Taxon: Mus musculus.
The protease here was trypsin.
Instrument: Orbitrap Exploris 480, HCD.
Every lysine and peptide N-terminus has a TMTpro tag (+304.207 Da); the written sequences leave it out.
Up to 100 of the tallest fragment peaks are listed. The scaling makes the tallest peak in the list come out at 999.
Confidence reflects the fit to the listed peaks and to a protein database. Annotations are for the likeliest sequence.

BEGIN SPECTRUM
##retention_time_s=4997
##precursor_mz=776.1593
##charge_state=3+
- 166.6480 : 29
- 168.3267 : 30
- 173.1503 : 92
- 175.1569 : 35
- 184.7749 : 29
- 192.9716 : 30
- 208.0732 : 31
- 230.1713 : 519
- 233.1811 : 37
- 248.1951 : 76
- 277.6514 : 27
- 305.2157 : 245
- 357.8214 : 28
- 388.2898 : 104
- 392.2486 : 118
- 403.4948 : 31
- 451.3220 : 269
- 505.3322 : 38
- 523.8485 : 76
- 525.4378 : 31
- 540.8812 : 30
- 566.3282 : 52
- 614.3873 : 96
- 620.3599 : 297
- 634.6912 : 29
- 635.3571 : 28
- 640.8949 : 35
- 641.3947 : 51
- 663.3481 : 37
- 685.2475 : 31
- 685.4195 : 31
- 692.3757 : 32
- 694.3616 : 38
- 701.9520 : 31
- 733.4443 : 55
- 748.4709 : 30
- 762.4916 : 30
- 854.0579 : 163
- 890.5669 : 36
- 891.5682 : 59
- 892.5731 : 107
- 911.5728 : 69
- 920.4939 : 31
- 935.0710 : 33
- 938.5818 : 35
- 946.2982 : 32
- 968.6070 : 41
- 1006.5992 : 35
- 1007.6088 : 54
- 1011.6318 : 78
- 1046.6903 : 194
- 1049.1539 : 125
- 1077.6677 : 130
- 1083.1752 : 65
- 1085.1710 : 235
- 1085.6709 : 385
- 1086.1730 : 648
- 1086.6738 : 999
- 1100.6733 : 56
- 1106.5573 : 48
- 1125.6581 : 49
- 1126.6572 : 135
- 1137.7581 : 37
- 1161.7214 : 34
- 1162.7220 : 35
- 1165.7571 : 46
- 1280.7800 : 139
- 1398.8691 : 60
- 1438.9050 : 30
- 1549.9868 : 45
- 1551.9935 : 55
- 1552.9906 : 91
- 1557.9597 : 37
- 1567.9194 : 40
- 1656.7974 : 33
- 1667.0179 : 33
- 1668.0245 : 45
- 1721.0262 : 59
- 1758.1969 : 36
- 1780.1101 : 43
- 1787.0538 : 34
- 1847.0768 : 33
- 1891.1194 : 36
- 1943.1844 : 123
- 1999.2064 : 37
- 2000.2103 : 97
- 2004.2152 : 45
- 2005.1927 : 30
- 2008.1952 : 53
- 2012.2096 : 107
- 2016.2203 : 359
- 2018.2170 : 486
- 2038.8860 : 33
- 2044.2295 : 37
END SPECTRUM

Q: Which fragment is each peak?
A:
451.3220	y1 +K
614.3873	y2 +Y
1046.6903	y3 +K
523.8485	y3^2
1161.7214	y4 +D
854.0579	y6^2 +LK
911.5728	y7^2 +D
392.2486	b1 +S
505.3322	b2 +I
620.3599	b3 +D
733.4443	b4 +L
1165.7571	b5 +K
1280.7800	b6 +D
640.8949	b6^2
938.5818	b8^2 +KY
1137.7581	a5
305.2157	tag ion
641.3947	b6^2 isotope
1162.7220	y4 isotope

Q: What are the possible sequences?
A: SIDLKDKYK, confident